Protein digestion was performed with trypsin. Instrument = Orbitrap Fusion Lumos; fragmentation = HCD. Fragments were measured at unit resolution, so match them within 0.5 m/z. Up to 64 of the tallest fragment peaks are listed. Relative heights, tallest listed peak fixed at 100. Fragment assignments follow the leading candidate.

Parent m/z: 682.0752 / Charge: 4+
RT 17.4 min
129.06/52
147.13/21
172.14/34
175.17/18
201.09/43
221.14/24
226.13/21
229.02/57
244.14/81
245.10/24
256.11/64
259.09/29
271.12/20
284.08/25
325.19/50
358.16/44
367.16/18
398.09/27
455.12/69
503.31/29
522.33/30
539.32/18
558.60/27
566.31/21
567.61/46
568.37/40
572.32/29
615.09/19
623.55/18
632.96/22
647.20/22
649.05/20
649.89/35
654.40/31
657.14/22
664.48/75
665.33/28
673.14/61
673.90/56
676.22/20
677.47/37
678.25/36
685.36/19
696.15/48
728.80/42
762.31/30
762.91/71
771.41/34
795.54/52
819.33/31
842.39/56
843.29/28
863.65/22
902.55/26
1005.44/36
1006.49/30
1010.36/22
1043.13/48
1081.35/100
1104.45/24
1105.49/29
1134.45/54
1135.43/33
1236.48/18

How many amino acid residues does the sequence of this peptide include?
Length: 25 residues.

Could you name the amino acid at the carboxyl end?
That is arginine (R).

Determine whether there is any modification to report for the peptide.
No reportable modification.

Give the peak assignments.
y1 +R at 175.17, y5 at 664.48, y15(2+) at 902.55, y18(2+) +SGH at 1043.13, y19(3+) +V at 728.80, y21(3+) +VT at 795.54, y22(3+) +A at 819.33, b2 +GN at 172.14, b3 +V at 271.12, b5(2+) +AV at 221.14, y5 isotope at 665.33

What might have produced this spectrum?
GNVAVTVSGHTCQHWSAQTPHTHNR, probability 99%

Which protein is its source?
Plasminogen (PLG, P00747), residues 285 to 309.

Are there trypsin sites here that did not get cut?
Missed sites: 0.